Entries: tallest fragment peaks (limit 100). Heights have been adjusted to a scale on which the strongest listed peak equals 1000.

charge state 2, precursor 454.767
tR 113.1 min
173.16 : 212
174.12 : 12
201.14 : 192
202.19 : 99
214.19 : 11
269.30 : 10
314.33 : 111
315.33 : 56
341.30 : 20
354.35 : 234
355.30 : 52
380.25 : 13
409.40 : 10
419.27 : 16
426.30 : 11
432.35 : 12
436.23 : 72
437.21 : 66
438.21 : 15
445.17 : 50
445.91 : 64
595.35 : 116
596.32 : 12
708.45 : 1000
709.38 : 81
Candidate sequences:
#1 TVLGMLFK: very likely, 90%
Modifications: none; Chemical formula: C43H73N9O10S; Matched intensity: 70%; Backbone bonds with an ion: 2 of 7; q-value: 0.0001; Precursor neutral mass: 907.519 Da
Fragment ions: 173.16 a2 | 201.14 b2 | 314.33 b3 | 445.91 precursor-18^2+ | 595.35 y5 | 596.32 y5 isotope | 708.45 y6 | 709.38 y6 isotope

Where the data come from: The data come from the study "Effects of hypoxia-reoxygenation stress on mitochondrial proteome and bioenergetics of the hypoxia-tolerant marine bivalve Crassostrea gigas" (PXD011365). The sample originates from Magallana gigas. The digest was prepared with trypsin. Acquired with CID fragmentation. Fragment masses are of low resolution, good to about 0.5 m/z.